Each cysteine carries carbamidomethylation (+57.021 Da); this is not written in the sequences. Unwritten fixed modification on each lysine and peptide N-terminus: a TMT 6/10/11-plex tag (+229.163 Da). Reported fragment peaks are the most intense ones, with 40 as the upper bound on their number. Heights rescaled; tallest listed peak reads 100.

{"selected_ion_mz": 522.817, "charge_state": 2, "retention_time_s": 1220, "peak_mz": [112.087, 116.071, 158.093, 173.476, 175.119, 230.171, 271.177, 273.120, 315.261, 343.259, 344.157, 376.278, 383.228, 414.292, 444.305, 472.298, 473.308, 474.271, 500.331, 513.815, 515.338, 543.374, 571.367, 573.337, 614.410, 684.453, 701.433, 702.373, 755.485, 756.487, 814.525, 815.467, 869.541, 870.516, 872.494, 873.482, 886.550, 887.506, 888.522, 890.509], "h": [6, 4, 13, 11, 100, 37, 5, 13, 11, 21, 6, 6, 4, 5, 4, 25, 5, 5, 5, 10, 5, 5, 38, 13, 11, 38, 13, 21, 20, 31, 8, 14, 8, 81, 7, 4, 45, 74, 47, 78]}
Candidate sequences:
- LEVLADR (high)
Mods: only the fixed ones; Calculated monoisotopic mass: 1043.6178 Da; Backbone bonds with an ion: 6 of 6; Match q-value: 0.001; Taxon: Chlamydomonas reinhardtii; Precursor neutral mass: 1043.619 Da; Residues whose order the peaks leave open: none
Matched peaks: 175.12 y1; 474.27 y4; 573.34 y5; 702.37 y6; 343.26 b1; 472.30 b2; 571.37 b3; 684.45 b4; 755.49 b5; 870.52 b6; 158.09 y1-NH3; 273.12 y2-NH3; 344.16 y3-NH3; 315.26 a1; 444.31 a2; 543.37 a3; 513.82 parent-H2O^2; 112.09 Imm-R-NH3; 230.17 whole tag

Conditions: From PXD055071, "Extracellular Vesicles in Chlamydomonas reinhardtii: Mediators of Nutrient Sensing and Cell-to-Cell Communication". The sample analysed here came from Chlamydomonas reinhardtii. Protein cleavage by trypsin. MS instrument: Orbitrap Fusion | fragmentation: HCD.